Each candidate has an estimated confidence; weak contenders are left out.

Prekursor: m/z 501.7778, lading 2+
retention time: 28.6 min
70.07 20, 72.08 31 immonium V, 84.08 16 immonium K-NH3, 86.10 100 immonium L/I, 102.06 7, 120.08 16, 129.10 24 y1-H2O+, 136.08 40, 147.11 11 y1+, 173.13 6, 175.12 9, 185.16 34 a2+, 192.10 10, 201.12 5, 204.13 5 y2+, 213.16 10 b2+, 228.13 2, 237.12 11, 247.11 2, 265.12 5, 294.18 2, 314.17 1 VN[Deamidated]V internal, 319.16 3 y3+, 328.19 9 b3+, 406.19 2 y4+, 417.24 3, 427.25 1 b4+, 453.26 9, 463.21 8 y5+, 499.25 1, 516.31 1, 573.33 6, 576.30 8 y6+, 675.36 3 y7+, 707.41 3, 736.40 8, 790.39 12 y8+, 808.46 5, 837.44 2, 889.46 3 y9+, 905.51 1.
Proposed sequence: IVN[Deamidated]VLGSDGK
How sure: secure, 99%
Modifications: deamidation on N3 | Elemental formula: C43H75N11O16 | Calculated monoisotopic mass: 1001.5393 Da | Mass error: +1.7 ppm | Order taken from the database: none

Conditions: The enzyme used for digestion was trypsin. Data acquired on Q Exactive HF.